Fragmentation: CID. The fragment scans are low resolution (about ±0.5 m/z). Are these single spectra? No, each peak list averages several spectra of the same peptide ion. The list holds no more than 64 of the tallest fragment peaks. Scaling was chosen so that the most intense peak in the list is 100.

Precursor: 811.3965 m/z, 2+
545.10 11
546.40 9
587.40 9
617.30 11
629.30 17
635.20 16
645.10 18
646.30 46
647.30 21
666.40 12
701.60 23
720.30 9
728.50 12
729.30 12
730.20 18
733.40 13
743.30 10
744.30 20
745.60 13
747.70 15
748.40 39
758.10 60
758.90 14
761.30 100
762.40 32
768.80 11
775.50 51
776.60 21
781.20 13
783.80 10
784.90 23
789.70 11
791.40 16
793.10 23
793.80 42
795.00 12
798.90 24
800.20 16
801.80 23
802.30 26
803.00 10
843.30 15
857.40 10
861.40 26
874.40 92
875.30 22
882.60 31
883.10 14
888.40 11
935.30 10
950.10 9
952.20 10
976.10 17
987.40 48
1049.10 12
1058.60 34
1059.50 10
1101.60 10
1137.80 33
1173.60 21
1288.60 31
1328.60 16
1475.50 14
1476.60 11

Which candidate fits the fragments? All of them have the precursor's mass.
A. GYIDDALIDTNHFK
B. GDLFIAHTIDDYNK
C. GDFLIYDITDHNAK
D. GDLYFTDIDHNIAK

Option: A; peptide: GYIDDALIDTNHFK. Matches (b and y ions) = 17 for A, 3 for B, 4 for C and 4 for D.

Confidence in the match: 0.99
Fragment ions: y10++ at 587.40; b6-H2O at 617.30; y5-NH3 at 629.30; b6 at 635.20; y5 at 646.30; y5 M+1 at 647.30; a7 at 720.30; y6-H2O at 743.30; y6-NH3 at 744.30; b7 at 748.40; y6 at 761.30; y6 M+1 at 762.40; prec-H2O++ at 802.30; b8-H2O at 843.30; y7-NH3 at 857.40; b8 at 861.40; y7 at 874.40; y7 M+1 at 875.30; y8 at 987.40; y9 at 1058.60; y10 at 1173.60; y11 at 1288.60; b12 at 1328.60